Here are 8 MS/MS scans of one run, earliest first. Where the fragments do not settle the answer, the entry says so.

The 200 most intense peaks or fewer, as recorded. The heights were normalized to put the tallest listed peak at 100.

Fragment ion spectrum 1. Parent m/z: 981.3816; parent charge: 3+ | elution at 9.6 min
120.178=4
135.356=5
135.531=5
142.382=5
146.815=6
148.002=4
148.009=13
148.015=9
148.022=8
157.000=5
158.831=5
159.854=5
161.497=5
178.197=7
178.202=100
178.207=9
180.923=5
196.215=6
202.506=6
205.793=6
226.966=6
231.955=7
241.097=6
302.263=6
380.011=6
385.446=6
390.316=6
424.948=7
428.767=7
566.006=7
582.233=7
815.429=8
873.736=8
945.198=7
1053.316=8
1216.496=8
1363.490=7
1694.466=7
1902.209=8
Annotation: none
Peptide: no peptide assigned

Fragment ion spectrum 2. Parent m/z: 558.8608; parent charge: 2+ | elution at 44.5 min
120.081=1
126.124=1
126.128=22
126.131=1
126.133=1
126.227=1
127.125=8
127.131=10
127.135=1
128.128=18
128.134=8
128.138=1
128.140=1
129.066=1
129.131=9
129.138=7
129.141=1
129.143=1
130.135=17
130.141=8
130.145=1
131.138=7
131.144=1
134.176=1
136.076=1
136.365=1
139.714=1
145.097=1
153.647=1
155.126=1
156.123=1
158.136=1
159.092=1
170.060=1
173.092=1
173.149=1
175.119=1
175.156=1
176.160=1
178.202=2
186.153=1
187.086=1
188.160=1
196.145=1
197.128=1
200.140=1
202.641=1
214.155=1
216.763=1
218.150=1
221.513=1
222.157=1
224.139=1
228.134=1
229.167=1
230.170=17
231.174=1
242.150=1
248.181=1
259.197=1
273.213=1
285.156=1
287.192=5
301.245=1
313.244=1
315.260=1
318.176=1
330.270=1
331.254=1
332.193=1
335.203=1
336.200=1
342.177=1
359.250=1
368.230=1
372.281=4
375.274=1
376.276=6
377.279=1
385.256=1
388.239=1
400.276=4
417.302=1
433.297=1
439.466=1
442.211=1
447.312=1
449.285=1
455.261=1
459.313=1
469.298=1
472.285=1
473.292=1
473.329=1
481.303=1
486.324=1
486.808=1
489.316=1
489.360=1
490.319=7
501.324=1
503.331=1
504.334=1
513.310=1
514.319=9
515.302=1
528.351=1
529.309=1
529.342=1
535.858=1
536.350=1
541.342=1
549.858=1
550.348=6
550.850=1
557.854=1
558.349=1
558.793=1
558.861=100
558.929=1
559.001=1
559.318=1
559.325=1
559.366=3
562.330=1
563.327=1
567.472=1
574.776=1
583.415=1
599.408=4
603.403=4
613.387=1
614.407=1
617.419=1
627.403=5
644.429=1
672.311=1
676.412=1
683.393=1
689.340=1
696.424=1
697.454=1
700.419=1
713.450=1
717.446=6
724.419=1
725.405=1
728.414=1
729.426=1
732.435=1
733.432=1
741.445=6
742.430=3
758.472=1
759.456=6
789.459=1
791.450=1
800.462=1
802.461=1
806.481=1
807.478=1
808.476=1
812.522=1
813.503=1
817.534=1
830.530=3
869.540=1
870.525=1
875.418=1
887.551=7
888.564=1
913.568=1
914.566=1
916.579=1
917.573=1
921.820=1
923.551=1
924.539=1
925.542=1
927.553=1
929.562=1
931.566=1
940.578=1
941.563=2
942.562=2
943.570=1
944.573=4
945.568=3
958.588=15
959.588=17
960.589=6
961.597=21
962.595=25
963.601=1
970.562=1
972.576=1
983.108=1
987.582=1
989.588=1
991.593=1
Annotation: none
Peptide: no confident match

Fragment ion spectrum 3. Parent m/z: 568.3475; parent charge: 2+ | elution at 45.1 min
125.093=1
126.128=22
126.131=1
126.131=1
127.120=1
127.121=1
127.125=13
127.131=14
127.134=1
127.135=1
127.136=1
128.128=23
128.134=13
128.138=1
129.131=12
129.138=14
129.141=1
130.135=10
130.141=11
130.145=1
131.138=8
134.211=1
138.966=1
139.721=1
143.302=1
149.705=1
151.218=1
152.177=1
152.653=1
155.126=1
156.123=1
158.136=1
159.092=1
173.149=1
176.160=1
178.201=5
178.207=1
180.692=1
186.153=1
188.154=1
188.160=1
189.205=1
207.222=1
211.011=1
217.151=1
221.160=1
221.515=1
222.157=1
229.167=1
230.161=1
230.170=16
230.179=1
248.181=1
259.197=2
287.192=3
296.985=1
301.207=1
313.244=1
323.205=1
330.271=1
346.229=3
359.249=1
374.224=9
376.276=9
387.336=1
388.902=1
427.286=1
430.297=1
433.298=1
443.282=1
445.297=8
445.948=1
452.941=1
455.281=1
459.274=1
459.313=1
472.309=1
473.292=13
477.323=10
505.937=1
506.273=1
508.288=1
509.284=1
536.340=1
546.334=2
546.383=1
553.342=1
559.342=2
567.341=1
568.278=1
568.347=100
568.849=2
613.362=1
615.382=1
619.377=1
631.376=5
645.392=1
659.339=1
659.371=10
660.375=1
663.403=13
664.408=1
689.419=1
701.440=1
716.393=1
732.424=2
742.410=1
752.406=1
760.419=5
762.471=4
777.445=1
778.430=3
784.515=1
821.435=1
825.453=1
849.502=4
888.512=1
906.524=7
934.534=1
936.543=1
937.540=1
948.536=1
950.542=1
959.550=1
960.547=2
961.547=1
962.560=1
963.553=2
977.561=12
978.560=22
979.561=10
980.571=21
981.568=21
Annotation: none
Peptide: no peptide assigned

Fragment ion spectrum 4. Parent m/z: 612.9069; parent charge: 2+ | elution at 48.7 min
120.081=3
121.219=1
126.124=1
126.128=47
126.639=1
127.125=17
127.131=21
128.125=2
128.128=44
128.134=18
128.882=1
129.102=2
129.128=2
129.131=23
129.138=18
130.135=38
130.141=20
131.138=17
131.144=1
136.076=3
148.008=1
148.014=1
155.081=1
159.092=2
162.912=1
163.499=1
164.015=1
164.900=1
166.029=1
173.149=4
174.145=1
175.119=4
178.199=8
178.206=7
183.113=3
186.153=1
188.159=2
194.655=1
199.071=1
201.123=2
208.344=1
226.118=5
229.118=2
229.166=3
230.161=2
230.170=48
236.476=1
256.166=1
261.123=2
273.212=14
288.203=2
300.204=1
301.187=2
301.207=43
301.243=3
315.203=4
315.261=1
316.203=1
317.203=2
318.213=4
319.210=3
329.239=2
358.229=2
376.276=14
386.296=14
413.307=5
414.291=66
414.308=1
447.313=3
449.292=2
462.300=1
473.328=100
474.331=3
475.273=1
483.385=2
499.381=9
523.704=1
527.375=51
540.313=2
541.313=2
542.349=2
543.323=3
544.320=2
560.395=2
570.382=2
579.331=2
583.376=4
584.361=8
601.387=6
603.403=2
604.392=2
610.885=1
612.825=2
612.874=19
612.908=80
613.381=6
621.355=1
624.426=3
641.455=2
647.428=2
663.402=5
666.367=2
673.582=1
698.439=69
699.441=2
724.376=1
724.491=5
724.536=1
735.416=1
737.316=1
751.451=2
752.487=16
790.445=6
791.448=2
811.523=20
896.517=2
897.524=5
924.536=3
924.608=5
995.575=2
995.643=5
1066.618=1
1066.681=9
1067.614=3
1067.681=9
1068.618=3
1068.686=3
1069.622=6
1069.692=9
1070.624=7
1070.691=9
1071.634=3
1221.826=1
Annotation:
126.12: tag reporter
126.13: tag reporter
127.13: tag reporter
127.13: tag reporter
128.13: tag reporter
128.13: tag reporter
128.13: tag reporter
129.13: tag reporter
129.13: tag reporter
129.14: tag reporter
130.14: tag reporter
130.14: tag reporter
131.14: tag reporter
131.14: tag reporter
230.17: whole tag
273.21: a1
301.21: b1
376.28: y1
386.30: a2
414.29: b2
473.33: y2
474.33: y2+i
542.35: b3
570.38: y3
604.39: prec-NH3²⁺
612.91: prec²⁺
724.49: a5
752.49: b5
811.52: y5
924.61: y6
Peptide: (tmt)-ALQIPPK(tmt) 0.35; (tmt)-LAQIPPK(tmt) 0.05

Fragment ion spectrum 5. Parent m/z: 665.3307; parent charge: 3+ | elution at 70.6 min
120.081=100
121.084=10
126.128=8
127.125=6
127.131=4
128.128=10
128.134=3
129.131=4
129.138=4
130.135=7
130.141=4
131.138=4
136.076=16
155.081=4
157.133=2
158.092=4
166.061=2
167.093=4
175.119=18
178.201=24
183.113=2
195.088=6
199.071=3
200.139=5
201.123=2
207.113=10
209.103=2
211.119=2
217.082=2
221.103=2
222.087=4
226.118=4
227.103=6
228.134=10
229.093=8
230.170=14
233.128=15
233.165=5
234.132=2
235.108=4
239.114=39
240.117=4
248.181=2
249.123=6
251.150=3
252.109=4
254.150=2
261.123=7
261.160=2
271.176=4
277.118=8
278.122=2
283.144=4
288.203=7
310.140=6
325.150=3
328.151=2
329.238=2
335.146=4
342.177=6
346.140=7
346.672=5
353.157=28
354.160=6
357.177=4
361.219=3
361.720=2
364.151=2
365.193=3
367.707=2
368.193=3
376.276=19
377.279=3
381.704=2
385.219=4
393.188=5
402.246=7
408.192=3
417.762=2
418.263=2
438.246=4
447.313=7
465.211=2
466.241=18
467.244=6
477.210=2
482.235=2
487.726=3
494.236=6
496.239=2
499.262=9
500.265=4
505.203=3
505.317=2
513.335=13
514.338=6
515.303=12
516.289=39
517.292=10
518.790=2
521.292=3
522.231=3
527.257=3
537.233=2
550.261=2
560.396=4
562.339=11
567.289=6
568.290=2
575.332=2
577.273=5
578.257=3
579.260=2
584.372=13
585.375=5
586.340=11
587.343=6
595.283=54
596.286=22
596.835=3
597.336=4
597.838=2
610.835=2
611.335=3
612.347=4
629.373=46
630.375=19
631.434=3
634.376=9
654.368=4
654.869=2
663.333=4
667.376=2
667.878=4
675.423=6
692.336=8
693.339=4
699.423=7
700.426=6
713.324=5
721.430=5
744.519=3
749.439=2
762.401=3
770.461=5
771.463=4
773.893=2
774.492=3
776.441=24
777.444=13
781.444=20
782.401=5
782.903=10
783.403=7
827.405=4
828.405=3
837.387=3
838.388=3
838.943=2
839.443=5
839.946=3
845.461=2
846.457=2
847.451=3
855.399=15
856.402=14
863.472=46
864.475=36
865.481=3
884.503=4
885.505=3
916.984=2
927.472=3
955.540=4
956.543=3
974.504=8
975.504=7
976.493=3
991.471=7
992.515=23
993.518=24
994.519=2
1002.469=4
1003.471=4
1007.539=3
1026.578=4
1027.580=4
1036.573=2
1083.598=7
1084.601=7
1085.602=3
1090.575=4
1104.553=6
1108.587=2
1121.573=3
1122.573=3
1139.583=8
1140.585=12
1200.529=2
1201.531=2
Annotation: none
Peptide: unassigned

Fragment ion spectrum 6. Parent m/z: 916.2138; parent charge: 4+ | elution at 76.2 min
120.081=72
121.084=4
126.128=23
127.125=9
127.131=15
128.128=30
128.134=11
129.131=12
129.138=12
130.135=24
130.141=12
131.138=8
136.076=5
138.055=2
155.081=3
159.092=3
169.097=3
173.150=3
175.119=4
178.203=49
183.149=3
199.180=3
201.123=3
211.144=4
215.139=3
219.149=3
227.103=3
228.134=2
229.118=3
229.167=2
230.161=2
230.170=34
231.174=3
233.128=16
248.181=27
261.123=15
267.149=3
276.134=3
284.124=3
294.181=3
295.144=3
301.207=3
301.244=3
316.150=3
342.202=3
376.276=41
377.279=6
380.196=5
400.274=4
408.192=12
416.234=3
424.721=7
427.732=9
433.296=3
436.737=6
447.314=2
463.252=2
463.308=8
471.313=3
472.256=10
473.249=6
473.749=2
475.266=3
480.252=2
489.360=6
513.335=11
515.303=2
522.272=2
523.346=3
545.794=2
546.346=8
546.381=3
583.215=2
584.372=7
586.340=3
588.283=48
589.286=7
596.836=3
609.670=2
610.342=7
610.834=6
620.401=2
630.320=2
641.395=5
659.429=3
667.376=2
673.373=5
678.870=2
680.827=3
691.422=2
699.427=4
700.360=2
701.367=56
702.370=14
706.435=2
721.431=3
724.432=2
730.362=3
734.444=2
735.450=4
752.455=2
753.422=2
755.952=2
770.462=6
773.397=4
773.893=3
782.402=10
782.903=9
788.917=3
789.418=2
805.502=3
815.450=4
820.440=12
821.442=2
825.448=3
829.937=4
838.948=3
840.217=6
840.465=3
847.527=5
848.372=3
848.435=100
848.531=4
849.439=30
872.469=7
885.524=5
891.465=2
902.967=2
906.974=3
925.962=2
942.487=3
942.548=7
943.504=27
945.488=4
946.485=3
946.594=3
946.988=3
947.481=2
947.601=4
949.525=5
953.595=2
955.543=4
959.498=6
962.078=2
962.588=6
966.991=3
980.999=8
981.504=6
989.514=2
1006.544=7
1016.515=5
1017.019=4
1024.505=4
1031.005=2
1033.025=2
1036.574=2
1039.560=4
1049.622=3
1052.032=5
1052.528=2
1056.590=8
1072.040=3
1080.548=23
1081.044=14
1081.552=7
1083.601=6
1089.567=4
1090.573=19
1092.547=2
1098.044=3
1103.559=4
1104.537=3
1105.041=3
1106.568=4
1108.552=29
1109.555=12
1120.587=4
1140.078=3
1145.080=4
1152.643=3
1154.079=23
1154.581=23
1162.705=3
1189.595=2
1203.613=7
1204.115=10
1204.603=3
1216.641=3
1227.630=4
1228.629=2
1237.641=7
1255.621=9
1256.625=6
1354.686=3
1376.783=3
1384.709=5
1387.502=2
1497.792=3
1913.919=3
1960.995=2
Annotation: none
Peptide: not identified

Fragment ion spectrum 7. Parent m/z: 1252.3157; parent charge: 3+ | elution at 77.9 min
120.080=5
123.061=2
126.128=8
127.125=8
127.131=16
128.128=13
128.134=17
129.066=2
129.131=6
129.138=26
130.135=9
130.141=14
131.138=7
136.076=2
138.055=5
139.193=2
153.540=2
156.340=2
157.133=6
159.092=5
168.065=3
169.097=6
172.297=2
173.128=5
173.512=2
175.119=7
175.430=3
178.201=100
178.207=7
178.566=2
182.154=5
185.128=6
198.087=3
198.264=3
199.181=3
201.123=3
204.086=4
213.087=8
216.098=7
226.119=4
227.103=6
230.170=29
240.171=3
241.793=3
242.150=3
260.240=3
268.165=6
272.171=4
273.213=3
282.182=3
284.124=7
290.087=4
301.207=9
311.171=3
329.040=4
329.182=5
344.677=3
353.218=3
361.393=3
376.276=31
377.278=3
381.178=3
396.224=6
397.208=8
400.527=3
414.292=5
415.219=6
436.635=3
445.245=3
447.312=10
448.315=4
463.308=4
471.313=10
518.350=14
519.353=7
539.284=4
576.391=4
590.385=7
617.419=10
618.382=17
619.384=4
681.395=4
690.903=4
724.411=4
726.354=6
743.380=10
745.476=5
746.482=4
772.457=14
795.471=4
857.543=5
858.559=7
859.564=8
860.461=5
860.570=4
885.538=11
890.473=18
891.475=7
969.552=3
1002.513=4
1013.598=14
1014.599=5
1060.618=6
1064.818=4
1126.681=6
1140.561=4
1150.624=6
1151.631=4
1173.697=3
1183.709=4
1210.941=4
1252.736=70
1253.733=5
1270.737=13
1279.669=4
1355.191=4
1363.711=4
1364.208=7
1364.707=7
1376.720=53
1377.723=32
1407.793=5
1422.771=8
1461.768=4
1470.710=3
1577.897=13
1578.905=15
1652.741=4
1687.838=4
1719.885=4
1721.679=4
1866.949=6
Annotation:
120.08: immonium F
126.13: tag reporter
127.13: tag reporter
127.13: tag reporter
128.13: tag reporter
128.13: tag reporter
129.13: tag reporter
129.14: tag reporter
130.14: tag reporter
130.14: tag reporter
131.14: tag reporter
136.08: immonium Y
159.09: immonium W
175.12: y1
230.17: whole tag
268.17: int. PGI
273.21: a1
301.21: b1
311.17: int. INT-H2O
329.18: int. INT
396.22: int. PGIQ
414.29: b2
445.25: int. PIYA
471.31: b3
590.39: a4
618.38: b4
619.38: b4+i
772.46: b6
857.54: a7
885.54: b7
890.47: y8
891.48: y8+i
1013.60: b8
1014.60: b8+i
1126.68: b9
1150.62: y10
1151.63: y10+i
1183.71: b10
1270.74: b11
1279.67: y11
1376.72: y12
1377.72: y12+i
1407.79: b12
Peptide: (tmt)-ALGFPGIQIGSHINTWDLNDPELFPIYAAAER 0.99
Monoisotopic mass: 3753.9358 Da
Source protein: 2-amino-3-carboxymuconate-6-semialdehyde decarboxylase (Acmsd, Q8R519)
Taxon: Mus musculus

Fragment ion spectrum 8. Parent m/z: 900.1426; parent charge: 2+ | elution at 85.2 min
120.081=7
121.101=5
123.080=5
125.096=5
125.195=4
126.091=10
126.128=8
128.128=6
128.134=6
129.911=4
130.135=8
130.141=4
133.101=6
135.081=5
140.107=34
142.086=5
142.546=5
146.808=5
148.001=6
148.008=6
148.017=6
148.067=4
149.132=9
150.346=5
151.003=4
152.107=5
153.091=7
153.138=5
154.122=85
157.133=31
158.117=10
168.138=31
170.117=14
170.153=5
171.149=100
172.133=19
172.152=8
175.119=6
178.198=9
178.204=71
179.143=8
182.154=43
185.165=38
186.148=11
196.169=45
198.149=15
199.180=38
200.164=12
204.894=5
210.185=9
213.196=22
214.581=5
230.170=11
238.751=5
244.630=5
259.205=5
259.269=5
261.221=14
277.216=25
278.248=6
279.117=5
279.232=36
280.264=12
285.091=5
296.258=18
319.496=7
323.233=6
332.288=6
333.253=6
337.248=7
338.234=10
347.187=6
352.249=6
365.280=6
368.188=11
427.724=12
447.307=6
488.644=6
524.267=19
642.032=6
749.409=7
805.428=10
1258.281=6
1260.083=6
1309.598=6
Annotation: none
Peptide: no reliable match

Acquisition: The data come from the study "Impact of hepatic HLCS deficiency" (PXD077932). Material from Mus musculus was analysed. Sample details: run type: fraction series; material: liver; genotype: Hlcs floxed; time: 24 h fasted; tmt mix: eGFP-injected control and iCre-injected Hlcs liver knockout; fraction: 11. Proteins were proteolysed with trypsin. Instrument = Orbitrap Fusion Lumos; fragmentation = HCD.